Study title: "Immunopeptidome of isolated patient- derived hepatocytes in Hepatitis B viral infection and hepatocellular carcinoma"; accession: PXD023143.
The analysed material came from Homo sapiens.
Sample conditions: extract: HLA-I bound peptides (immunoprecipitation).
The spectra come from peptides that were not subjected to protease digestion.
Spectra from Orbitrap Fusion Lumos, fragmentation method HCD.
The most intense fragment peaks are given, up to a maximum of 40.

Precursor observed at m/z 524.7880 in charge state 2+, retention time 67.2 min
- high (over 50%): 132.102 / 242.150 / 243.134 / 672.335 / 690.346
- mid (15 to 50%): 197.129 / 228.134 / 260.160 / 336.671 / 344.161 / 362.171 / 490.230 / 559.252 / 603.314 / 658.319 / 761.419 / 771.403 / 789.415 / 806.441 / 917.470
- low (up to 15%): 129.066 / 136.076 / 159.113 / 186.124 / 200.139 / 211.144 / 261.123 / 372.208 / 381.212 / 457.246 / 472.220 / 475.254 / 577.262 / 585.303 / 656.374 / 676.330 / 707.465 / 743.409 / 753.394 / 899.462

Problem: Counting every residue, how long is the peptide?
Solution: Peptide length = 9 residues.

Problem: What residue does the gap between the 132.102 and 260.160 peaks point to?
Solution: Gap: 128.058 | Match: glutamine (Q) | Residue mass: 128.059

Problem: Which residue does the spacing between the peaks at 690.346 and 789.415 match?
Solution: The two peaks differ by 99.069; this matches valine (V), residue mass 99.068.

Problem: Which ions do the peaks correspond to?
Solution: y1 (132.102), imm Y (136.076), internal VQ-CO (200.139), b2 (211.144), internal VQ (228.134), y2-H2O (242.150), y2-NH3 (243.134), y2 (260.160), internal PY (261.123), internal PYT-H2O (344.161), internal PYT (362.171), b4-H2O (457.246), b4 (475.254), internal PYTQ (490.230), internal PYTQS (577.262), b5-H2O (585.303), b5 (603.314), b6-H2O (672.335), internal PYTQSV (676.330), b6 (690.346), a7 (761.419), b7-H2O (771.403), b7 (789.415), b8-H2O (899.462), b8 (917.470)

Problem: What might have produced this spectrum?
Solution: LPYTQSVQI
Estimated confidence: very likely

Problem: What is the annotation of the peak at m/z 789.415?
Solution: The peak at m/z 789.415 is assigned to b7, which represents the first 7 residues (LPYTQSV), charge 1+.

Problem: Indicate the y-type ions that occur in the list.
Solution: y1 and y2.

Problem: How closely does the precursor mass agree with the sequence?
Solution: That is an error of +1.3 ppm, since the calculated m/z is 524.7873.

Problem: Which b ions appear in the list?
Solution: b2, b4, b5, b6, b7 and b8.